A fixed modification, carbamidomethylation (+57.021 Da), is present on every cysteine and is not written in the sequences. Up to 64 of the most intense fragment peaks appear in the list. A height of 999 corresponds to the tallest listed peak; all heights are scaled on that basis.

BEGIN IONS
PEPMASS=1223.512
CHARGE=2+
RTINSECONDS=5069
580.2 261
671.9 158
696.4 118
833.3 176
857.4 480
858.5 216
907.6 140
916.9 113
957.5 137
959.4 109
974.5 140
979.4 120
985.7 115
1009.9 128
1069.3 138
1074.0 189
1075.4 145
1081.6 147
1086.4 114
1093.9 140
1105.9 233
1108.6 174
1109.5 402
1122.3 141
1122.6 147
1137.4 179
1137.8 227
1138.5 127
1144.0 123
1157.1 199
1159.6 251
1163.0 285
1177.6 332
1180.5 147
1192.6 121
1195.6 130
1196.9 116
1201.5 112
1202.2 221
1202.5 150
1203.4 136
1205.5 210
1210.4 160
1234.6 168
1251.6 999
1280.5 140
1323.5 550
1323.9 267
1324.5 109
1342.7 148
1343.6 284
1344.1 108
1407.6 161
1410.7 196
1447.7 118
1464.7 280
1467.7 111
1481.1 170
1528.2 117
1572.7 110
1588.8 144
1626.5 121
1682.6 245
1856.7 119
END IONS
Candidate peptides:
#1 EGICGSCSMNVNGTNTLACLCK: probable, 90%
Mods: only the fixed ones; Monoisotopic mass: 2445.0215 Da; Intensity explained: 19%; Cleavages seen: 7 of 21; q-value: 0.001; Protein match: Succinate dehydrogenase [ubiquinone] iron-sulfur subunit, mitochondrial (AB1Y20_019508, A0AB34JW22); Location: 88-109; Taxon: Prymnesium parvum; Observed mass: 2445.009 Da; Order not fixed by the main ion series: E1-I3, C4-M9, N10-V11, G13-T14, N15-T16, L17-A18, C19-K22
Peak assignments: 580.2: y4+ | 979.4: y8+ | 1137.4: y10+ | 1251.6: y11+ | 1464.7: y13+ | 1074.0: y19++ | 1682.6: b16+ | 1447.7: y13-NH3+

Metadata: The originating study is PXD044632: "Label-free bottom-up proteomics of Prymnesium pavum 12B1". The sample was obtained from Prymnesium parvum. Experimental condition: strain: 12B1; material: lyophilized cell pellet; extract: tryptic peptides (urea/SDS lysate). The digest was prepared with trypsin. Mass spectrometer Orbitrap Fusion, fragmentation CID. Fragment m/z values are accurate only to about 0.5.